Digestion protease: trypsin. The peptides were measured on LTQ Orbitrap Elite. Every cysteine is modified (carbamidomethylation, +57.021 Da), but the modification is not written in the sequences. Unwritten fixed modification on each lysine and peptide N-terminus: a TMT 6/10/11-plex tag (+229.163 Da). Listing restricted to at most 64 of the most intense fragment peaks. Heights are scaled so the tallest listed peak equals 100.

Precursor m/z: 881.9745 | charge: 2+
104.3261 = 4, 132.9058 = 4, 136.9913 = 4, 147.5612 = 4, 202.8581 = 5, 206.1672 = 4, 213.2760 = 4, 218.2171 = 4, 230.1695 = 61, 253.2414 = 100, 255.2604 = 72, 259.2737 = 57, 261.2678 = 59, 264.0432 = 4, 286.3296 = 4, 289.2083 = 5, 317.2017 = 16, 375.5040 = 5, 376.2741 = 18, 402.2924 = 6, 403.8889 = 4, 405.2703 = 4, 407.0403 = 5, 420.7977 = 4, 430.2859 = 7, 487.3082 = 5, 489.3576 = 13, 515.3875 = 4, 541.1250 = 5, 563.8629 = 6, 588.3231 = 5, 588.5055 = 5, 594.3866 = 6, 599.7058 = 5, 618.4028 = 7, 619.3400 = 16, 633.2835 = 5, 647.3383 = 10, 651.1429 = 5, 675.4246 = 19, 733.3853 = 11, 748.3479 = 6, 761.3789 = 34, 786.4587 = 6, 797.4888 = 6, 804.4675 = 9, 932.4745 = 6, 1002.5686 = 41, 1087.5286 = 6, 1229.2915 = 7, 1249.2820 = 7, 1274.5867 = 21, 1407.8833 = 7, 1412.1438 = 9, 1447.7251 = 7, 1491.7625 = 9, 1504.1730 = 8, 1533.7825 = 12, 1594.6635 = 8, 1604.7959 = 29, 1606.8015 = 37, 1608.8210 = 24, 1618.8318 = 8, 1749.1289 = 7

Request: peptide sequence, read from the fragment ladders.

The 2+ precursor ion, m/z 881.9745, has neutral mass 1761.934 Da.

y-ion ladder, read starting at the C-terminus, from H2O plus a proton (19.018):
y1 376.2741: +357.2563 = K(+229.16)
y2 489.3576: +113.0835 = L/I
y3 618.4028: +129.0452 = E
y4 675.4246: +57.0218 = G
y5 804.4675: +129.0429 = E
y7 1002.5686: +198.1011 = a gap that fits P + T (order open)
Gap from the last y ion to MH+: 760.37 = an unresolved gap

b series, reading in from the N-terminus, initial value a proton (1.007):
b1 317.2017: +316.1944 = S with the terminal +229.16
b2 430.2859: +113.0842 = L/I
b3 487.3082: +57.0223 = G
b4 647.3383: +160.0301 = C(+57.02)
b5 761.3789: +114.0406 = N
b ion 1274.5867: +513.2078 = an unresolved gap
What remains between the final b ion and the whole peptide (MH+, less water)? 470.34 = a gap that fits K(+229.16) + L/I (order open)

Putting the steps together: SLGCN[198.1011 Da]EGELK. This is not a full sequence. L stands for leucine or isoleucine, which have the same mass.

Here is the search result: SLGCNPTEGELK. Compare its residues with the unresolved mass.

PT accounts for the 198.1011 gap (calc. 198.100).
Whole peptide: calculated 1761.934 Da, measured 1761.934.

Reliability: firm, 99%
Peak assignments: cleaved tag (230.1695) | a1 (289.2083) | b1 (317.2017) | y1 (376.2741) | a2 (402.2924) | b2 (430.2859) | b3 (487.3082) | y2 (489.3576) | y3 (618.4028) | a4 (619.3400) | b4 (647.3383) | y4 (675.4246) | a5 (733.3853) | b5 (761.3789) | y5-H2O (786.4587) | y5 (804.4675) | y7 (1002.5686) | b10 (1274.5867)